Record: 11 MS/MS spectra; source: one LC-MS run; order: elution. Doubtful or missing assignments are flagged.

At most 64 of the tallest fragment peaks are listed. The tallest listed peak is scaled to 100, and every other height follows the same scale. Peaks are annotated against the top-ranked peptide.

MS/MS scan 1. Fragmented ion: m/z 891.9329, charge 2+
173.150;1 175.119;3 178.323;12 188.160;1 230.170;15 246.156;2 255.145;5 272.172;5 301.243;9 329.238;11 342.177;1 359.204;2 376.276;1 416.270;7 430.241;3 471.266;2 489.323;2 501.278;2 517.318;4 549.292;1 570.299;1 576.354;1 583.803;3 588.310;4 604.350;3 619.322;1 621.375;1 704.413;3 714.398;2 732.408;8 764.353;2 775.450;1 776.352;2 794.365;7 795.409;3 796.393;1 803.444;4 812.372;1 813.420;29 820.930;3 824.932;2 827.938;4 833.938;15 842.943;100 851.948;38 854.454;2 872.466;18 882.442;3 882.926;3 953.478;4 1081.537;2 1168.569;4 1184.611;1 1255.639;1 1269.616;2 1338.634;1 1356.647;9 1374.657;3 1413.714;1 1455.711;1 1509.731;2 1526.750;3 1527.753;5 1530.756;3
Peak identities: 175.119 y1+ | 230.170 whole tag | 255.145 y2-NH3+ | 272.172 y2+ | 301.243 a1+ | 329.238 b1+ | 342.177 y3-NH3+ | 359.204 y3+ | 416.270 b2+ | 430.241 y4+ | 489.323 a3+ | 501.278 y5+ | 517.318 b3+ | 570.299 y6-H2O+ | 576.354 a4+ | 588.310 y6+ | 604.350 b4+ | 704.413 a5+ | 714.398 b5-H2O+ | 732.408 b5+ | 775.450 a6+ | 795.409 y8-H2O+ | 796.393 y8-NH3+ | 803.444 b6+ | 813.420 y8+ | 842.943 prec-H3PO4++ | 872.466 b7-H3PO4+ | 882.442 y9-H3PO4+ | 882.926 prec-H2O++ | 953.478 y10-H3PO4+ | 1081.537 y11-H3PO4+ | 1168.569 y12-H3PO4+ | 1184.611 b10-H3PO4+ | 1255.639 b11-H3PO4+ | 1269.616 y13-H3PO4+ | 1356.647 y14-H3PO4+ | 1413.714 b13-H3PO4+
Call: [TMT6plex]-VSTSQAS[Phospho]PQSAASPR - firm, 99%

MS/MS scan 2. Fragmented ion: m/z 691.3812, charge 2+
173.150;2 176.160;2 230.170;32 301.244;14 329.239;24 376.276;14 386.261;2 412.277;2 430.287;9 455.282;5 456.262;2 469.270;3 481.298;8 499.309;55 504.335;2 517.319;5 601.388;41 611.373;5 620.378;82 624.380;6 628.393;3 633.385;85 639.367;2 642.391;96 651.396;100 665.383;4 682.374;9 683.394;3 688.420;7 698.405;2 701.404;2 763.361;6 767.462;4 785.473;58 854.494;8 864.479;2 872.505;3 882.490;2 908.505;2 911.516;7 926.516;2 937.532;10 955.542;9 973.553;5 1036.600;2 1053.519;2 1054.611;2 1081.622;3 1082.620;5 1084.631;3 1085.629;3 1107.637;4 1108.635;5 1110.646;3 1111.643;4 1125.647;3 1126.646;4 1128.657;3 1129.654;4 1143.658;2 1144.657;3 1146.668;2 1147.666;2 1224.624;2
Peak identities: 230.170 whole tag | 301.244 a1+ | 329.239 b1+ | 376.276 y1+ | 412.277 b2-H2O+ | 430.287 b2+ | 499.309 b3-H3PO4+ | 504.335 y2+ | 601.388 y3+ | 642.391 prec-H3PO4++ | 682.374 prec-H2O++ | 683.394 b5-H3PO4+ | 688.420 y4+ | 763.361 b5-H2O+ | 767.462 y5-H2O+ | 785.473 y5+ | 854.494 y6-H3PO4+ | 908.505 b7-H3PO4+ | 955.542 y7-H3PO4+ | 1053.519 y7+
Call: [TMT6plex]-VTS[Phospho]PSPQK[TMT6plex] - firm, 98%

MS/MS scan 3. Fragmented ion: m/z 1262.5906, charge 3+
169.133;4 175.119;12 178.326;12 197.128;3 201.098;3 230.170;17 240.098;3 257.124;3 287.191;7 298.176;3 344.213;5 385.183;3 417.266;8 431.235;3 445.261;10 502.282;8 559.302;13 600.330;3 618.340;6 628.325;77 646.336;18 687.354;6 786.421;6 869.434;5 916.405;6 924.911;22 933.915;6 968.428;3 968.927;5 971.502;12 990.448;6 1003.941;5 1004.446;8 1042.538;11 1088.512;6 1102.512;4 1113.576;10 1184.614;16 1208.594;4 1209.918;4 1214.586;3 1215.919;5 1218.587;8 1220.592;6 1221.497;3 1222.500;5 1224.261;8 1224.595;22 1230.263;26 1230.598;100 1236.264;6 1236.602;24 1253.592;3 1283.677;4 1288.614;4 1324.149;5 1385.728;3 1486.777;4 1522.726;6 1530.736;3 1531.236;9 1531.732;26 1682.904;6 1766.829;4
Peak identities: 175.119 y1+ | 230.170 whole tag | 257.124 int AGQ | 287.191 b1+ | 298.176 int PVT | 344.213 b2+ | 385.183 int QQQ | 417.266 a3+ | 431.235 y3+ | 445.261 b3+ | 502.282 b4+ | 559.302 b5+ | 618.340 a6+ | 628.325 b6-H2O+ | 646.336 b6+ | 687.354 y5+ | 786.421 y6+ | 869.434 b9-H3PO4+ | 924.911 b19-H3PO4++ | 968.428 b20-H3PO4++ | 968.927 b20-H3PO4++ 13C | 971.502 y8+ | 1003.941 b21-H3PO4++ | 1004.446 b21-H3PO4++ 13C | 1042.538 y9+ | 1113.576 y10+ | 1184.614 y11+ | 1283.677 y12+
Call: [TMT6plex]-GGTGGSPGS[Phospho]SSSSGSSREDSAPVTTVAAAGQVQQQQR - speculative, 25%; else [TMT6plex]-GGTGGSPGSSS[Phospho]SSGSSREDSAPVTTVAAAGQVQQQQR - speculative, 10%; else [TMT6plex]-GGTGGS[Phospho]PGSSSSSGSSREDSAPVTTVAAAGQVQQQQR - speculative, 10%; else [TMT6plex]-GGTGGSPGSS[Phospho]SSSGSSREDSAPVTTVAAAGQVQQQQR - speculative, 10%
The fragments leave the site open.

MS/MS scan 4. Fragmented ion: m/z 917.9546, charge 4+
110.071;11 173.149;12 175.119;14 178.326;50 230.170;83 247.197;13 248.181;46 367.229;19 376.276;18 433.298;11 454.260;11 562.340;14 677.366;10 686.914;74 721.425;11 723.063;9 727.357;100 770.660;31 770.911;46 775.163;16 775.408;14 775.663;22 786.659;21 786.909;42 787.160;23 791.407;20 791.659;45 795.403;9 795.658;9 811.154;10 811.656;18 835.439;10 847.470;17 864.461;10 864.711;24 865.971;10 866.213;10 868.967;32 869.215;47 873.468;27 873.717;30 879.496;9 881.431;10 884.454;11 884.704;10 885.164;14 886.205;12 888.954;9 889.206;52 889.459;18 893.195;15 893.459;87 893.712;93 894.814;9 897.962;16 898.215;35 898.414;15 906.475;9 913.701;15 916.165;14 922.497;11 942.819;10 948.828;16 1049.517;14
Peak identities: 110.071 Imm-H | 230.170 whole tag | 367.229 b1+ | 376.276 y1+ | 433.298 y2+ | 454.260 b2+ | 562.340 y3+ | 677.366 y4+ | 686.914 y9++ | 721.425 y10-H3PO4++ | 727.357 b5+ | 847.470 y6+ | 881.431 b7+ | 893.459 prec-H3PO4++++ | 893.712 prec-H3PO4++++ 13C | 913.701 prec-NH3++++ | 1049.517 b9+
Call: [TMT6plex]-HSASDPGPAPVVNSSSRSS[Phospho]S[Phospho]PAK[TMT6plex]AVDEGK[TMT6plex] - speculative, 20%; else [TMT6plex]-HSASDPGPAPVVNSS[Phospho]SRSSS[Phospho]PAK[TMT6plex]AVDEGK[TMT6plex] - speculative, 15%; else [TMT6plex]-HSASDPGPAPVVNSSS[Phospho]RSSS[Phospho]PAK[TMT6plex]AVDEGK[TMT6plex] - speculative, 15%; else [TMT6plex]-HSASDPGPAPVVNSSSRS[Phospho]SS[Phospho]PAK[TMT6plex]AVDEGK[TMT6plex] - speculative, 15%
The fragments leave the site open.

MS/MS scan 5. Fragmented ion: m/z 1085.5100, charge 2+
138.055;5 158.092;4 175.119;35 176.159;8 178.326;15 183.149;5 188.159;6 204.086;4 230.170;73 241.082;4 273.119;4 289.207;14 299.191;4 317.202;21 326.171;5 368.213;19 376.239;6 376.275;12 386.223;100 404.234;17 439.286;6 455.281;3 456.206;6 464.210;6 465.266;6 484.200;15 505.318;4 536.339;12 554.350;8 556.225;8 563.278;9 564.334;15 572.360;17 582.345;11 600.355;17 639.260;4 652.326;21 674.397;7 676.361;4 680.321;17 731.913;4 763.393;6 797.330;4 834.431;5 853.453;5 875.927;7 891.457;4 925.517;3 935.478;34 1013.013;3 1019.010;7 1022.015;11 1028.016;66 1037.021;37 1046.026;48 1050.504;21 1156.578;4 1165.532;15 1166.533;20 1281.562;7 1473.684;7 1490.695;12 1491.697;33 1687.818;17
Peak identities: 158.092 y1-NH3+ | 175.119 y1+ | 230.170 whole tag | 273.119 y2-NH3+ | 289.207 a1+ | 317.202 b1+ | 326.171 int PID | 386.223 b2-H3PO4+ | 456.206 a2+ | 464.210 y4+ | 484.200 b2+ | 556.225 int PIDDD | 563.278 y5+ | 582.345 b4-H3PO4+ | 652.326 a4+ | 676.361 y6+ | 680.321 b4+ | 763.393 y7+ | 834.431 y8+ | 935.478 y9+ | 1050.504 y10+ | 1165.532 y11+ | 1166.533 y11+ 13C | 1490.695 y14+
Call: [TMT6plex]-SS[Phospho]PVPIDDDTASIVSSDR - firm, 98%

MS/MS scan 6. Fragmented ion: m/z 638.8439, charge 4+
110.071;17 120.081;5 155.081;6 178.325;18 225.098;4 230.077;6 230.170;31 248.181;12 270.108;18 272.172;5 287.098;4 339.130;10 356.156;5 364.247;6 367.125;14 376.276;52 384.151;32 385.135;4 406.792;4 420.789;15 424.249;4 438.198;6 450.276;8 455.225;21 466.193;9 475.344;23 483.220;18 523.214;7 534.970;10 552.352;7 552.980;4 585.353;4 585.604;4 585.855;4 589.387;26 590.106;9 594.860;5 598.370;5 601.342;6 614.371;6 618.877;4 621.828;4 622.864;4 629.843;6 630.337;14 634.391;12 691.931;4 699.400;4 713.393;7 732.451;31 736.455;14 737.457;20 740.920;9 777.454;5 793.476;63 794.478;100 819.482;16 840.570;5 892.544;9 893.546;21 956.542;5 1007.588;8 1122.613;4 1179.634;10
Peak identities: 110.071 Imm-H | 230.170 whole tag | 272.172 y2+ | 364.247 b3-H3PO4++ | 420.789 b4-H3PO4++ | 601.342 b7-H3PO4++ | 699.400 b9-H3PO4++ | 732.451 y6+ | 819.482 y7+ | 840.570 b4-H3PO4+ | 956.542 y8+
Call: [TMT6plex]-AK[TMT6plex]S[Phospho]LPPS[Phospho]PVTHSPLLHPR - good, 85%

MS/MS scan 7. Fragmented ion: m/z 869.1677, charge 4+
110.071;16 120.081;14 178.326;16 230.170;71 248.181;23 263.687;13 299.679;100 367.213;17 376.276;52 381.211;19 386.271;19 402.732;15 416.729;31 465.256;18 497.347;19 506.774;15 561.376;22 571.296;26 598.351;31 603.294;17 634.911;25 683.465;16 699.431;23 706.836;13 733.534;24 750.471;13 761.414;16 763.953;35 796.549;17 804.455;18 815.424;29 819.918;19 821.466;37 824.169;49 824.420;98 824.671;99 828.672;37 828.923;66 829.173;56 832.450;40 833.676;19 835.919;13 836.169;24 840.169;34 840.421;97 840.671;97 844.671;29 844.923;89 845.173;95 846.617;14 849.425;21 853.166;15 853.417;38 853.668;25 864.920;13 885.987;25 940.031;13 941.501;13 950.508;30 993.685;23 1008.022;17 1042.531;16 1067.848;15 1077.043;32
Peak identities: 120.081 Imm-F | 230.170 whole tag | 299.679 b3++ | 376.276 y1+ | 381.211 b4++ | 386.271 b1+ | 416.729 b5++ | 465.256 b6++ | 497.347 y4++ | 561.376 y5++ | 598.351 b3+ | 603.294 b8++ | 634.911 y6++ | 699.431 y7++ | 733.534 y2+ | 761.414 b4+ | 763.953 y8++ | 804.455 a5+ | 815.424 b5-NH3+ | 821.466 y9++ | 832.450 b5+ | 844.671 prec-H3PO4++++ | 844.923 prec-H3PO4++++ 13C | 845.173 prec-H3PO4++++ 13C2 | 846.617 y3+ | 853.166 prec-CH4SO++++ | 853.417 prec-CH4SO++++ 13C | 853.668 prec-CH4SO++++ 13C2 | 885.987 y10++ | 941.501 y11-H2O++ | 950.508 y11++ | 993.685 y4+ | 1008.022 y12++ | 1042.531 y13-H3PO4++
Call: [TMT6plex]-RPDYAPM[Oxidation]ESS[Phospho]DEEDEEFQFIK[TMT6plex]K[TMT6plex] - fair, 70%; else [TMT6plex]-RPDYAPM[Oxidation]ES[Phospho]SDEEDEEFQFIK[TMT6plex]K[TMT6plex] - speculative, 30%
The fragments leave the site open.

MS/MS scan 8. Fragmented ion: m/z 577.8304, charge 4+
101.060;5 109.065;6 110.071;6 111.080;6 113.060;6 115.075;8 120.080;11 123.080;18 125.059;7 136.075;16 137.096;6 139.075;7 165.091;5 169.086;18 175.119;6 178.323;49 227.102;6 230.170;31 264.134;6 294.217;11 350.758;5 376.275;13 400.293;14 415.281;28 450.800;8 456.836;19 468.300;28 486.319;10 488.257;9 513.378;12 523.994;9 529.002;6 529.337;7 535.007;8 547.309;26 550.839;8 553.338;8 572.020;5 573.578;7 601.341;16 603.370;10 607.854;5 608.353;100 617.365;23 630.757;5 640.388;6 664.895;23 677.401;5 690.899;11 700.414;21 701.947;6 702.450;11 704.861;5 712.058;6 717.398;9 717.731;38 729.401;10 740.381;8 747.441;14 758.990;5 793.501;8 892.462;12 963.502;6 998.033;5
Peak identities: 136.075 Imm-Y | 175.119 y1+ | 230.170 whole tag | 294.217 b1++ | 350.758 b2++ | 415.281 b3++ | 450.800 b4++ | 486.319 b5++ | 488.257 y4-NH3+ | 547.309 y9++ | 550.839 b6++ | 573.578 prec-NH3++++ | 601.341 y5-NH3+ | 608.353 b7++ | 664.895 b8++ | 700.414 b9++ | 704.861 y12++ | 729.401 y6-NH3+ | 740.381 y13++ | 892.462 y7-NH3+ | 963.502 y8-NH3+
Call: [TMT6plex]-K[TMT6plex]LEAAEDIAYQLSRSR - firm, 99%

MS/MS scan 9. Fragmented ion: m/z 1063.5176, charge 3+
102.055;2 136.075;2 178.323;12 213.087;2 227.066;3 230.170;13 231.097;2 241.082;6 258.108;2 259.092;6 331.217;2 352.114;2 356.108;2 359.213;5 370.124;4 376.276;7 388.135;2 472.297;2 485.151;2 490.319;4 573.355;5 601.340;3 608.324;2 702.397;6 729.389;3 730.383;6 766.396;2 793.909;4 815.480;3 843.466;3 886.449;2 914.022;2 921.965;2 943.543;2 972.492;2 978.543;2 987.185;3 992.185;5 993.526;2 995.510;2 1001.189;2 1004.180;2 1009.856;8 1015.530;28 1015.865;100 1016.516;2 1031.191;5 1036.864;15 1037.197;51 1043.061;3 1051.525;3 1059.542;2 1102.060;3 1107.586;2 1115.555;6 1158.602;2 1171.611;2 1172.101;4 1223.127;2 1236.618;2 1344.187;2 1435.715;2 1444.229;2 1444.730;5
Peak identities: 102.055 Imm-E | 230.170 whole tag | 331.217 a1+ | 359.213 b1+ | 376.276 y1+ | 472.297 b2+ | 490.319 y2+ | 573.355 y3-CH4SO+ | 601.340 b3+ | 608.324 b8++ | 702.397 y4-CH4SO+ | 729.389 b10++ | 730.383 b4+ | 766.396 y4+ | 793.909 b11++ | 815.480 y5-CH4SO+ | 843.466 b5+ | 886.449 b14++ | 921.965 b15++ | 943.543 y6-CH4SO+ | 972.492 b16++ | 1016.516 y17-H3PO4++ | 1059.542 b7+
Call: [TMT6plex]-ELEEISERLEEAGGATS[Phospho]AQIEM[Oxidation]NK[TMT6plex] - good, 85%; else [TMT6plex]-ELEEISERLEEAGGAT[Phospho]SAQIEM[Oxidation]NK[TMT6plex] - speculative, 5%
The fragments leave the site open.

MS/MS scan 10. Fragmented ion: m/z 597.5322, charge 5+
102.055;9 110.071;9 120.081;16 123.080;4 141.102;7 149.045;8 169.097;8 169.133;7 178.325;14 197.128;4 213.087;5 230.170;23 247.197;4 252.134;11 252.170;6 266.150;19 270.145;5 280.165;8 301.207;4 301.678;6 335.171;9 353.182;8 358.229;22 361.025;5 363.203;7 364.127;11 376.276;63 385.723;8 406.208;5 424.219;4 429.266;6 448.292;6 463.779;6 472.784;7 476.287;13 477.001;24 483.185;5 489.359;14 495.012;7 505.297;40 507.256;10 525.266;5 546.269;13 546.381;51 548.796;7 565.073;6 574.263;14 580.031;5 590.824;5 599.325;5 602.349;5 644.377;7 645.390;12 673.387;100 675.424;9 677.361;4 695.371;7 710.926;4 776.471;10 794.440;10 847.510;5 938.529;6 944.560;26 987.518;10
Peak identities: 102.055 Imm-E | 120.081 Imm-F | 141.102 int PA-CO | 169.097 int PA | 169.133 int VP-CO | 197.128 int VP | 230.170 whole tag | 252.134 int PAT-H2O | 266.150 int PAP | 270.145 int PAT | 353.182 int PPAS | 358.229 b1+ | 363.203 int PAPP | 364.127 int PVS[Phospho] | 376.276 y1+ | 424.219 int PPASA | 463.779 y7-H2O++ | 472.784 y7++ | 489.359 y2+ | 505.297 b2+ | 525.266 int PPASAT | 546.381 y3+ | 574.263 int PVS[Phospho]PL | 602.349 b3+ | 645.390 a4+ | 673.387 b4+ | 675.424 y4+ | 776.471 y5+ | 847.510 y6+ | 938.529 b7+ | 944.560 y7+
Call: [TMT6plex]-QFPAPPASATLGVPVS[Phospho]PLPATEGLK[TMT6plex] - good, 90%

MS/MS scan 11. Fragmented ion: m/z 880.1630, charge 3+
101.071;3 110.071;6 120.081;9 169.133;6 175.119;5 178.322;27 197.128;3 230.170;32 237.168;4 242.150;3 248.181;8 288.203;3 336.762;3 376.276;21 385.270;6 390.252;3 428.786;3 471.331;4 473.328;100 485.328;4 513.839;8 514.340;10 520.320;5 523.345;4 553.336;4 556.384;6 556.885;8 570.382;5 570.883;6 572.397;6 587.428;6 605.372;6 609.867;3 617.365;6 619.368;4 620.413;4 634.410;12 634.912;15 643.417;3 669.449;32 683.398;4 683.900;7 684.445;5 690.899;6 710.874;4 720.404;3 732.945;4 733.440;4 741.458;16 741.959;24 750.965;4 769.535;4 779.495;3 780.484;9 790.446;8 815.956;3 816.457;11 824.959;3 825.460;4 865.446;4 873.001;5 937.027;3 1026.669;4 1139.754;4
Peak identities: 101.071 Imm-Q | 169.133 int PV-CO | 197.128 int PV | 230.170 whole tag | 237.168 y2++ | 242.150 int IQ | 376.276 y1+ | 385.270 b3-H3PO4++ | 428.786 b4-H3PO4++ | 473.328 y2+ | 485.328 b5-H3PO4++ | 513.839 b6-H3PO4++ | 514.340 b6-H3PO4++ 13C | 570.382 b7-H3PO4++ | 570.883 b7-H3PO4++ 13C | 572.397 y3+ | 587.428 b1+ | 619.368 b7++ | 634.410 b8-H3PO4++ | 634.912 b8-H3PO4++ 13C | 669.449 y4+ | 683.398 b8++ | 741.458 b10-H3PO4++ | 741.959 b10-H3PO4++ 13C | 769.535 b3-H3PO4+ | 780.484 y5-NH3+ | 790.446 b10++ | 815.956 b11-H3PO4++ | 1026.669 b6-H3PO4+ | 1139.754 b7-H3PO4+
Call: [TMT6plex]-K[TMT6plex]LS[Phospho]SIGIQVDC[Methylthio]IQPVPK[TMT6plex] - good, 95%

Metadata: This one is from Mus musculus. Experimental condition: strain: C57BL/6J; material: quadriceps muscle; extract: TiO2 phosphopeptide enrichment (acetyl-lysine flow-through); sex: male; mixed groups: young, aged, aged + Corylin, pooled reference. Cleaved with trypsin. The instrument in this experiment was Orbitrap Fusion Lumos.